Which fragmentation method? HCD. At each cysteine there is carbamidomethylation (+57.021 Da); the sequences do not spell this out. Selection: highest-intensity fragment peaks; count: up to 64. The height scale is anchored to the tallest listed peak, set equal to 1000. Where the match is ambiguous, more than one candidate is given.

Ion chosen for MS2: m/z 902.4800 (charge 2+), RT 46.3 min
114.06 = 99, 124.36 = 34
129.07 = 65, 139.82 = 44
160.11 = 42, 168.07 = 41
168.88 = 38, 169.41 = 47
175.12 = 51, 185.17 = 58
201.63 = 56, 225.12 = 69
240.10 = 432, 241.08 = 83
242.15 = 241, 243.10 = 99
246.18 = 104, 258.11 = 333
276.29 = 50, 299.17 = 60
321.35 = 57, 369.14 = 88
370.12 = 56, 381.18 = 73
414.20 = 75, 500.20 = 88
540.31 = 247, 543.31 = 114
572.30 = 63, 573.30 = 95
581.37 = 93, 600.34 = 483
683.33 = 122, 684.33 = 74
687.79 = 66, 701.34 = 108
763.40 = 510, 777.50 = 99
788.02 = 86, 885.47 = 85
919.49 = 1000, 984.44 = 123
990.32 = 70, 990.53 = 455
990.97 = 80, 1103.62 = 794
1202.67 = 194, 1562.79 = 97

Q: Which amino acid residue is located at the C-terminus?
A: Residue: lysine (K).

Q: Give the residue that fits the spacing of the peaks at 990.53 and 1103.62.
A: The difference is 113.09, which corresponds to leucine or isoleucine (L/I), residue mass 113.08.

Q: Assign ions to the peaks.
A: 129.07 internal AG, 225.12 b2-NH3, 242.15 b2, 246.18 y2, 299.17 b3, 414.20 b4, 543.31 y5, 600.34 y6, 683.33 b7-H2O, 684.33 b7-NH3, 701.34 b7, 763.40 y7, 885.47 b9, 919.49 y9, 990.53 y10, 1103.62 y11, 1202.67 y12, 1562.79 y16

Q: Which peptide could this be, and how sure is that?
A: LQGDTSVLAGVYGPAEVK
Probability: 0.99

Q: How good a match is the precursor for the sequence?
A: Calculated m/z: 902.4780; error: +2.2 ppm.

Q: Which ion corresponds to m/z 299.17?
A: At m/z 299.17: b3, corresponding to the first 3 residues (LQG), charge 1+.